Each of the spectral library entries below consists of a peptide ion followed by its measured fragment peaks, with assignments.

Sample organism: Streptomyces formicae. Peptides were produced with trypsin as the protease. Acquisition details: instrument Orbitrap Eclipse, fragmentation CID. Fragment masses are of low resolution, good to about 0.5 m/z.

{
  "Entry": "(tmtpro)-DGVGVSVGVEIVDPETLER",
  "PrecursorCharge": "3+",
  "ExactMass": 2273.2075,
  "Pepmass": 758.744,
  "mzs": [723.92, 708.45, 859.41, 658.87, 958.48, 744.40, 602.28, 709.00, 659.42, 732.44, 537.79, 663.66, 860.39, 959.54, 1071.56, 684.98, 698.23, 918.46, 488.28, 451.27, 718.27, 602.80, 685.43, 697.86, 715.01, 1074.52, 1200.52, 698.58, 745.34, 935.98, 538.31, 715.49, 1051.10, 709.57, 1203.62, 1050.52, 450.66, 694.21, 515.81, 702.38, 472.24, 975.51, 1028.56, 707.91, 710.06, 737.89, 624.27, 624.61, 712.23, 977.04, 601.26, 1072.46, 717.88, 746.87, 819.42, 799.36, 959.02, 369.25, 765.88, 661.20, 801.33, 743.98, 585.35, 919.49, 830.51, 686.25, 658.17, 684.39, 865.98, 879.47, 977.54, 1356.72, 654.28, 1415.79, 936.45, 613.36, 990.91, 576.49, 488.77, 417.23, 518.18, 822.84, 457.24, 1140.36, 1201.53, 593.26, 964.96, 399.23, 1029.07, 1026.33, 515.12, 1204.72, 1531.86, 444.26, 1075.54, 861.85, 1359.95, 304.14, 806.78, 986.41],
  "intensities": [1000, 957, 765, 678, 412, 399, 351, 263, 243, 217, 200, 169, 165, 161, 149, 145, 127, 127, 117, 117, 114, 114, 112, 101, 97, 92, 92, 89, 84, 75, 75, 70, 70, 63, 62, 57, 56, 55, 55, 54, 53, 50, 50, 47, 47, 46, 45, 45, 45, 44, 44, 43, 43, 43, 42, 39, 36, 36, 36, 36, 35, 35, 34, 33, 33, 33, 33, 33, 33, 32, 32, 31, 31, 31, 31, 30, 30, 30, 29, 29, 29, 28, 25, 25, 24, 24, 23, 23, 22, 22, 21, 21, 21, 21, 20, 20, 20, 20, 20, 19],
  "ann": ["", "b12(2+)", "y7", "b11(2+)", "y8", "y6", "b10(2+)", "", "", "b5", "b9(2+)", "", "y7+i", "", "y9", "", "", "b7", "b8(2+)", "", "", "", "", "", "", "b9", "y10", "", "y6+i", "", "", "", "", "", "b10", "b18(2+)", "", "", "", "", "", "b8", "", "", "", "", "", "", "", "", "", "y9+i", "", "", "b6", "", "", "", "b13(2+)", "", "", "", "", "b7+i", "", "", "", "", "", "", "", "y12", "", "b12", "", "", "", "", "", "y3", "", "", "", "", "y10+i", "", "", "y3-H2O", "", "", "", "b10+i", "", "", "b9+i", "", "", "y2", "", ""]
}
Assignment confidence: high

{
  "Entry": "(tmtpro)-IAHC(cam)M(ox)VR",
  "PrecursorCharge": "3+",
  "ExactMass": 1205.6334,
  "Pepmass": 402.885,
  "mzs": [381.59, 384.93, 420.82, 376.74, 393.71, 489.29, 386.92, 394.16, 313.65, 581.26, 396.84, 386.08, 323.18, 357.06, 397.21, 517.29, 525.79, 387.96, 483.66, 359.63, 329.18, 299.65, 391.53, 396.46, 451.34, 368.05, 438.84, 390.90, 525.34, 418.32, 314.15, 526.31, 443.25, 483.25, 442.79, 582.12, 286.60, 467.15, 490.30, 523.75, 477.21, 296.86, 443.82, 202.04, 526.76, 175.08, 203.09, 442.35, 484.13, 551.73, 493.41, 267.19, 524.21, 411.97, 516.79, 476.46, 516.27, 456.29, 291.06, 259.08, 500.40, 518.25, 718.37, 267.66, 194.53, 522.31, 502.84, 211.11, 523.24, 273.07, 253.08, 297.63, 563.11, 538.25, 296.32, 566.34, 274.03],
  "intensities": [1000, 391, 357, 269, 188, 153, 140, 119, 111, 108, 96, 88, 85, 72, 66, 58, 55, 53, 52, 52, 52, 49, 46, 46, 46, 44, 44, 43, 41, 39, 39, 38, 32, 29, 28, 28, 27, 27, 26, 25, 24, 24, 24, 23, 23, 22, 22, 21, 20, 19, 18, 17, 17, 17, 17, 17, 17, 16, 15, 14, 13, 13, 13, 12, 12, 12, 12, 12, 12, 11, 11, 11, 11, 10, 10, 10, 10],
  "ann": ["", "b4-H2O(2+)", "y3", "", "b4(2+)", "b2", "", "", "b3(2+)", "y4", "p-H2O(3+)", "", "", "", "", "", "", "", "", "y5(2+)", "", "", "", "", "", "", "", "", "", "b1", "", "", "", "", "", "y4+i", "", "", "b2+i", "", "", "", "", "", "", "y1", "", "", "", "", "", "", "", "", "", "", "", "", "", "", "", "", "", "", "", "", "", "", "", "", "", "", "", "", "", "", ""]
}
Assignment confidence: high

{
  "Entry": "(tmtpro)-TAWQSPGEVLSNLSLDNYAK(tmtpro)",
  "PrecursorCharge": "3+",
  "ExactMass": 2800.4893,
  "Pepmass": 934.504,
  "mzs": [1141.07, 845.12, 1141.64, 522.36, 844.47, 451.31, 879.48, 1140.58, 914.51, 1114.60, 878.46, 1176.57, 791.49, 1177.17, 1115.59, 915.53, 799.49, 1374.71, 1027.58, 685.46, 1260.65, 1168.07, 1373.70, 1132.62, 523.35, 1028.58, 1261.69, 792.44, 631.44, 1132.07, 452.31, 1161.59, 663.42, 963.00, 899.93, 888.47, 897.50, 800.48, 887.88, 1162.55, 687.38, 1688.84, 880.46, 1097.60, 882.39, 731.35, 1461.81, 1168.59, 1176.10, 916.48, 1051.63, 630.87, 1167.55, 687.89, 917.38, 1687.86, 923.56, 477.37, 686.39, 1429.74, 898.50, 1010.53, 1249.59, 836.01, 861.32, 1460.75, 1428.79, 870.42, 888.93, 1059.46, 1098.57, 1096.54, 1375.70, 1689.85, 1262.66, 1006.51, 1341.72, 923.12, 1227.63, 581.37, 962.46, 1116.59, 922.73, 913.60, 860.38, 664.34, 870.92, 963.48, 778.85, 1159.58, 1575.85, 771.94, 876.96, 917.01, 1474.81, 1050.56, 917.80, 874.43, 779.41, 1574.76],
  "intensities": [1000, 866, 609, 470, 426, 332, 322, 278, 276, 266, 233, 219, 203, 173, 171, 148, 128, 128, 121, 121, 109, 108, 108, 100, 96, 92, 92, 90, 77, 75, 75, 71, 70, 68, 65, 64, 64, 64, 60, 60, 59, 57, 53, 51, 51, 51, 51, 51, 49, 49, 48, 47, 46, 46, 45, 45, 44, 43, 42, 42, 41, 39, 39, 36, 36, 35, 35, 35, 32, 31, 31, 31, 30, 30, 30, 30, 30, 30, 30, 29, 29, 29, 28, 27, 27, 27, 27, 27, 26, 26, 26, 26, 25, 25, 24, 24, 24, 24, 23, 23],
  "ann": ["b18(2+)", "", "", "y2", "b13(2+)", "y1", "", "", "y5", "y7", "b5", "b19(2+)", "b4", "", "y7+i", "y5+i", "y4", "", "y6", "y3", "b9", "", "b10", "", "y2+i", "y6+i", "b9+i", "b4+i", "", "", "y1+i", "b8", "b3", "", "", "", "y5-NH3", "y4+i", "", "b8+i", "b10(2+)", "b13+i", "", "y7-NH3", "", "", "", "", "", "", "", "", "", "", "", "b13", "", "b2", "y3+i", "", "y5-NH3+i", "y6-NH3", "", "", "", "b11", "y10", "", "", "", "y7-NH3+i", "", "", "", "", "", "y9", "", "y8", "", "", "", "", "", "", "b3+i", "", "", "", "", "b12+i", "", "", "", "", "", "", "", "", "b12"]
}
Assignment confidence: high

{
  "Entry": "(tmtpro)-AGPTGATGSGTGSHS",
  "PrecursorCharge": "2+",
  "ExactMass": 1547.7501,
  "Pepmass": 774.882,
  "mzs": [765.91, 722.45, 756.88, 713.46, 1306.63, 708.35, 1388.57, 1173.50, 731.33, 1162.60, 699.29, 759.43, 1004.57, 376.17, 750.87, 1219.58, 747.83, 743.73, 860.44, 1389.61, 689.30, 1288.66, 1061.52, 790.30, 918.39, 757.51, 1390.65, 631.34, 752.69, 766.63, 433.24, 917.42, 1370.59, 756.19, 1394.69, 690.33, 861.38, 731.93, 717.61, 632.21, 1307.66, 751.82, 688.33, 1116.53, 704.34, 1317.50, 792.60, 488.30, 243.05, 387.16, 545.46, 545.15, 1391.62, 645.07, 688.86, 986.46, 671.14, 348.24, 1174.45, 601.33, 225.00, 661.05, 695.31, 1220.57, 1371.51, 470.19, 1289.55, 1118.55, 1163.54, 1155.62, 1005.24, 658.50, 1144.49, 613.99, 1417.61, 450.30, 1278.75, 572.81, 1005.59, 627.48, 509.13, 305.12, 691.37, 652.40, 527.22, 609.82, 660.60, 312.18, 1352.45, 685.19, 844.49, 1098.41, 430.54, 1175.52, 852.09, 1301.52, 1201.68, 934.93, 1068.54, 556.25],
  "intensities": [1000, 876, 772, 440, 365, 322, 236, 189, 171, 142, 134, 128, 126, 120, 120, 120, 116, 115, 110, 108, 106, 101, 97, 96, 94, 91, 83, 76, 75, 74, 68, 63, 62, 58, 55, 54, 54, 51, 50, 48, 48, 47, 47, 46, 46, 43, 43, 43, 42, 39, 38, 38, 37, 37, 35, 34, 34, 31, 30, 29, 29, 28, 24, 22, 21, 20, 20, 19, 19, 18, 18, 18, 18, 17, 17, 17, 17, 17, 17, 16, 16, 16, 15, 15, 15, 15, 15, 15, 14, 14, 14, 14, 13, 13, 12, 12, 12, 12, 12, 12],
  "ann": ["p-H2O(2+)", "b14(2+)", "", "b14-H2O(2+)", "b13", "", "", "y14", "a6", "b11", "", "b6", "b9", "b1", "", "b12", "", "", "b7", "", "y8", "b13-H2O", "b10", "y9", "y11", "", "", "b4", "", "", "b2", "b8", "", "", "", "y8+i", "", "", "", "", "b13+i", "", "b5", "y13", "", "", "", "y5", "y2", "y4", "", "y6", "", "", "", "b9-H2O", "", "a1", "y14+i", "", "y2-H2O", "", "", "b12+i", "", "", "b13-H2O+i", "", "b11+i", "", "", "", "", "", "", "", "", "", "", "", "", "", "", "", "", "", "", "", "", "", "", "", "", "", "", "", "", "", "", ""]
}
Assignment confidence: high